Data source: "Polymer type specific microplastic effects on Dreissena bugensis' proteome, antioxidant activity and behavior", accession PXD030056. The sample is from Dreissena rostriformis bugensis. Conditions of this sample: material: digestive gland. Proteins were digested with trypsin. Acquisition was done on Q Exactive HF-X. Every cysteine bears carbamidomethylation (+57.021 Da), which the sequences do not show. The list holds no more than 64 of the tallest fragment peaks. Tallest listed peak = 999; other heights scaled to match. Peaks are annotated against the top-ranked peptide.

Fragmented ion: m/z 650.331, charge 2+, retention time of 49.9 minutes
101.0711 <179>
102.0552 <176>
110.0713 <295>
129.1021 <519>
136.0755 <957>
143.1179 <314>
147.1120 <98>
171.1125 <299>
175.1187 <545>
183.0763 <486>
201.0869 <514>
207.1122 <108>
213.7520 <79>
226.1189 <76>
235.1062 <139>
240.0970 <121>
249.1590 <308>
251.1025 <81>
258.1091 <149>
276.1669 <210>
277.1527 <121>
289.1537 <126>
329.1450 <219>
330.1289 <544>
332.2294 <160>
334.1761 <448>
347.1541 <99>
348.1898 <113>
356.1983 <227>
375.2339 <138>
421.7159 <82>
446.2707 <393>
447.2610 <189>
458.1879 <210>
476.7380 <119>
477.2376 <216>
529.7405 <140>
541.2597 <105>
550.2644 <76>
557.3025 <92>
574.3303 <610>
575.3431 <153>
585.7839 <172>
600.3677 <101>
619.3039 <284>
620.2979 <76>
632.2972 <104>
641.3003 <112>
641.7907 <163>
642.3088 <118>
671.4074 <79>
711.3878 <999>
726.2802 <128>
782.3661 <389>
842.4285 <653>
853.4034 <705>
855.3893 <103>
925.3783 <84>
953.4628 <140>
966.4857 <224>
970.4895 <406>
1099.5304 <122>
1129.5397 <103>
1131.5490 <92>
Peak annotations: 129.1021 is y1-H2O, 136.0755 is Imm-Y, 143.1179 is a2, 147.1120 is y1, 171.1125 is b2, 332.2294 is y3, 334.1761 is b3, 348.1898 is AYI internal, 447.2610 is b4, 619.3039 is y6, 782.3661 is y7, 853.4034 is b8, 966.4857 is y9, 1129.5397 is y10
Top hit: VAYIAYGDDKGK
Conf.: 0.99
Modifications: none
Elemental formula: C59H90N14O19
Theoretical neutral mass: 1298.6507 Da
Explained intensity: 31%
Measured neutral mass: 1298.647 Da